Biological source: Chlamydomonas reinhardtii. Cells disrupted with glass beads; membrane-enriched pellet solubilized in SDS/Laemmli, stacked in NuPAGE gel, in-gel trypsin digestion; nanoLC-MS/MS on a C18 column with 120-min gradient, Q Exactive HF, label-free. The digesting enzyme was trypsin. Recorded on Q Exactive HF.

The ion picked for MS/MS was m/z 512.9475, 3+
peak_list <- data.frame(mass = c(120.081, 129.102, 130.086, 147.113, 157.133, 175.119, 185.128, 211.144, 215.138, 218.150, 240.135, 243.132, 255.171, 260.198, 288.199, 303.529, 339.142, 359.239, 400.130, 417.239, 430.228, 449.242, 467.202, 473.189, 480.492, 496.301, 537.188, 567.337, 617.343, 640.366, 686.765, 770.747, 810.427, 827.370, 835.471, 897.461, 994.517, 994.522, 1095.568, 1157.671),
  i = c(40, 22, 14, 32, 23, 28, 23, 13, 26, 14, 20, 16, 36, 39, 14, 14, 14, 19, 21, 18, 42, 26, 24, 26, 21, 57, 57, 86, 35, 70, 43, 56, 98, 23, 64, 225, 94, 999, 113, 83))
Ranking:
  LAGSLTPSGWAHALR | 0.99
Modified residues: none | Intensity explained: 67% | From protein: Uncharacterized protein (CHLRE_09g406600v5, A8J7S1) | Protein positions: 34-48 | Stretches of unproven order: L1-A2, G3-L5, G9-W10
Ion assignments: 175.12 [y1], 288.20 [y2], 359.24 [y3], 496.30 [y4], 567.34 [y5], 810.43 [y7], 897.46 [y8], 449.24 [y8(2+)], 994.52 [y9], 1095.57 [y10], 185.13 [b2], 640.37 [b7], 157.13 [a2], 215.14 [LT internal]